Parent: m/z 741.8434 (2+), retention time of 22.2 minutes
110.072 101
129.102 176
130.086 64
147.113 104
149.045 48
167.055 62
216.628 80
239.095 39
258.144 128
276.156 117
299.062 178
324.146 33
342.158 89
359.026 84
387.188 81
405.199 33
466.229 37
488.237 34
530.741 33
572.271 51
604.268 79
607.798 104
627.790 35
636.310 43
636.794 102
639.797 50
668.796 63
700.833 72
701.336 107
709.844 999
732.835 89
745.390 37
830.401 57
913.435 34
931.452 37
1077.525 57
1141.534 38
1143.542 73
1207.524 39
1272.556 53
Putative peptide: FGHGRFQTM[+15.9949]EEK
Assignment confidence: 99%
Chemical formula: C64H95N19O20S
Calculated mass: 1481.6721 Da
Precursor mass error: +0.1 ppm
Intensity explained: 72%
Protein: Large ribosomal subunit protein uL3 (Rpl3, P27659)
Position in protein: 374-385
Taxon: Mus musculus
Fragment matches:
m/z 709.844: prec-CH4SO++
m/z 129.102: y1-H2O
m/z 258.144: y2-H2O
m/z 276.156: y2
m/z 147.113: y1
m/z 607.798: y10-CH4SO++
m/z 110.072: imm(H)
m/z 732.835: prec-H2O++
m/z 342.158: b3
m/z 387.188: y3-H2O
m/z 604.268: b10++
m/z 130.086: y1-NH3
m/z 668.796: b11++
m/z 830.401: b7
m/z 1077.525: y9-CH4SO
m/z 639.797: y10++
m/z 1207.524: b10
m/z 1141.534: y9
m/z 931.452: b8
m/z 466.229: b8++
m/z 488.237: y4-CH4SO
m/z 913.435: b8-H2O
m/z 405.199: y3
m/z 530.741: b9-H2O++
m/z 324.146: b3-H2O

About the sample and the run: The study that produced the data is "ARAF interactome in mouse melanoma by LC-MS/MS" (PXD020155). Sampled organism(s): Mus musculus. Conditions of this sample: strain: NRAS-mutated mouse melanoma cells; material: cultured melanoma cells; medium: HAM F-12 with 10% fetal bovine serum; extract: anti-ARAF immunoprecipitation, on-bead tryptic digest. Protein digestion was performed with trypsin. Instrument used: Q Exactive HF-X. Fragmentation used: HCD.